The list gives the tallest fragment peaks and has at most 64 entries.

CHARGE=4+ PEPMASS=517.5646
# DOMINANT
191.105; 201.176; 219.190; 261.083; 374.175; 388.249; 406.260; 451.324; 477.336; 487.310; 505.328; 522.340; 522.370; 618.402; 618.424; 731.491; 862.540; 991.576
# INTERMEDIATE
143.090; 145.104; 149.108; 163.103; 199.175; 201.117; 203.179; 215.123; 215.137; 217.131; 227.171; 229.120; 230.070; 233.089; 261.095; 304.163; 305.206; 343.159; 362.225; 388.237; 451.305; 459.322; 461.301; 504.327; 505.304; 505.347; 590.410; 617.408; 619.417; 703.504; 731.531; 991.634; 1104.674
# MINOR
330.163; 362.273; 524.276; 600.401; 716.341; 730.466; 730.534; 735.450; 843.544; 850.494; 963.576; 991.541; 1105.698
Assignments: 343.159 = internal IN[+0.9840]N, 374.175 = internal IME, 406.260 = b1, 451.324 = y1, 477.336 = a2, 487.310 = b2-H2O, 505.328 = b2, 590.410 = a3, 600.401 = b3-H2O, 618.402 = b3, 703.504 = a4, 731.491 = b4, 850.494 = y5, 862.540 = b5, 963.576 = y6, 991.576 = b6, 1104.674 = b7
Peptide call: [+304.2054]-TVLIMELIN[+0.9840]NVAK[+304.2054] (confidence 0.65); or [+304.2054]-TVLIMELINN[+0.9840]VAK[+304.2054] (confidence 0.25); or [+304.2054]-TVLIMELINNVAK[+304.2054] via the M+1 peak (confidence 0.05)
Measured neutral mass: 2066.229 Da

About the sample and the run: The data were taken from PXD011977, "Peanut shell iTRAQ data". Sample: Arachis hypogaea. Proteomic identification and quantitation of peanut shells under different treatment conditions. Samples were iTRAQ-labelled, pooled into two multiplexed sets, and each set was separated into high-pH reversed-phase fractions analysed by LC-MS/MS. Experimental condition: run type: fraction series; material: shell; extract: high-pH reversed-phase peptide fraction; itraq channels: mixed treatment conditions. Peptides were generated by digestion with trypsin. Run on TripleTOF 5600.